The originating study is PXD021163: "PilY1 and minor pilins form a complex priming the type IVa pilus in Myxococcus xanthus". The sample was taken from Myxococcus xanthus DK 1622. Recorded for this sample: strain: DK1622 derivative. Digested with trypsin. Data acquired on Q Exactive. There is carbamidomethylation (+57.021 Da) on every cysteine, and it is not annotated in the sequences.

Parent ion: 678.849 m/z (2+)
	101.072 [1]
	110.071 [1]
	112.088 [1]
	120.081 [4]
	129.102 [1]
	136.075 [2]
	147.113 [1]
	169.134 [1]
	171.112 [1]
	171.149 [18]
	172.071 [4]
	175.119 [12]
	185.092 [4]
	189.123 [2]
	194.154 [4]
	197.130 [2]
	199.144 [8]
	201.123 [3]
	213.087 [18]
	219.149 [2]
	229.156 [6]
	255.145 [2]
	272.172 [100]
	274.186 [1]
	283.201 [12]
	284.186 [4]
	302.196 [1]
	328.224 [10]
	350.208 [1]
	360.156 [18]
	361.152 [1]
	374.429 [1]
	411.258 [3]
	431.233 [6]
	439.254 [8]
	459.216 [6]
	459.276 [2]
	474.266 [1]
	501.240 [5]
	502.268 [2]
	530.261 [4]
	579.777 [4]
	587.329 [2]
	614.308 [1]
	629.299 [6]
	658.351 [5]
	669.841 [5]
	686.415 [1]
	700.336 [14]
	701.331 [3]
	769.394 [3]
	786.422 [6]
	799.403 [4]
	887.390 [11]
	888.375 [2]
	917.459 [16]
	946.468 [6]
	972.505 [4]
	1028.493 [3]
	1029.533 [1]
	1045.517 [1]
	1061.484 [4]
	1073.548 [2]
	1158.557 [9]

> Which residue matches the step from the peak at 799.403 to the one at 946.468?
The observed gap, 147.065, agrees with the residue mass of phenylalanine (F), 147.068.

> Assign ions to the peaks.
175.119 = y1+ +R | 272.172 = y2+ +P | 501.240 = y5+ +GGD | 629.299 = y6+ +Q | 700.336 = y7+ +A | 799.403 = y8+ +V | 946.468 = y9+ +F | 1158.557 = y11+ +PD | 579.777 = y11++ | 199.144 = b2+ +VV | 255.145 = y2-NH3+ | 171.149 = a2+ | 669.841 = p-H2O++ | 169.134 = int(VP-CO) | 171.112 = int(VA) | 185.092 = int(PD-CO) | 197.130 = int(VP) | 213.087 = int(PD) | 360.156 = int(PDF) | 530.261 = int(PDFVA) | 101.072 = immonium Q | 112.088 = immonium R-NH3 | 120.081 = immonium F

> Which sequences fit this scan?
VVPDFVAQGGDPR
Match confidence: very strong

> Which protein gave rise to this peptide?
Peptidyl-prolyl cis-trans isomerase (MXAN_4676, Q1D3D1), residues 51 to 63.